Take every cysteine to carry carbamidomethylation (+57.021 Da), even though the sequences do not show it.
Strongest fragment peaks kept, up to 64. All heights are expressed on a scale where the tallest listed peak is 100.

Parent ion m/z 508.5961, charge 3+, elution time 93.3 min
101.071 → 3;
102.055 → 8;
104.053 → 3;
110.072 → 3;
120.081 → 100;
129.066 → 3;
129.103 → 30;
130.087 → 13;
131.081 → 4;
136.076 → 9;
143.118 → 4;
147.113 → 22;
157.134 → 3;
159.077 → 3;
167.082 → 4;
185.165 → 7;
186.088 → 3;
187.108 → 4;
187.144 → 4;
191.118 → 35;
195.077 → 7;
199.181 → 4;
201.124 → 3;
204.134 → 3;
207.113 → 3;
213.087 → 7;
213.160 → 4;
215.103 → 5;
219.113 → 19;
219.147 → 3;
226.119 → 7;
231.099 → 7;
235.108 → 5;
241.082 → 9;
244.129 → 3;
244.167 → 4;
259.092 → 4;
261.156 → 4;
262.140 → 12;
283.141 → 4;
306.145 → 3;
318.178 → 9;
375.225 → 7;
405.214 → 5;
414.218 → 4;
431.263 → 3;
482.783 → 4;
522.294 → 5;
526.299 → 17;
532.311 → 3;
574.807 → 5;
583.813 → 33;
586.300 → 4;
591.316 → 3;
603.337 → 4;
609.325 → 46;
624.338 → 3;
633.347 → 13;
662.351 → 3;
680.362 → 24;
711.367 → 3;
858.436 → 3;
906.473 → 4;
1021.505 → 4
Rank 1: EEVDSYRITIGNK
Assignment confidence: 0.99
Runners-up: none in contention
PTMs: none
Calculated mass: 1522.7627 Da
Precursor mass error: +2.4 ppm
Bonds covered: 9 of 12
Stretches of unproven order: Y6-I8
Matched peaks: 102.06 [a1]; 129.10 [y1-H2O]; 130.09 [y1-NH3]; 131.08 [y2²⁺]; 136.08 [immonium Y]; 147.11 [y1]; 231.10 [a2]; 241.08 [b2-H2O]; 244.13 [y2-NH3]; 259.09 [b2]; 261.16 [y2]; 318.18 [y3]; 431.26 [y4]; 482.78 [y8²⁺]; 526.30 [y9²⁺]; 532.31 [y5]; 574.81 [y10-H2O²⁺]; 583.81 [y10²⁺]; 624.34 [y11-H2O²⁺]; 633.35 [y11²⁺]

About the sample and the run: Taxonomy: Homo sapiens. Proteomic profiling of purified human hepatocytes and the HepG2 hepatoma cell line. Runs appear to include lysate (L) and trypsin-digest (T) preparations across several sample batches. Conditions of this sample: method: Q Exactive, LC-MS/MS. The protein sample was treated with trypsin for digestion. The fragmentation method was HCD.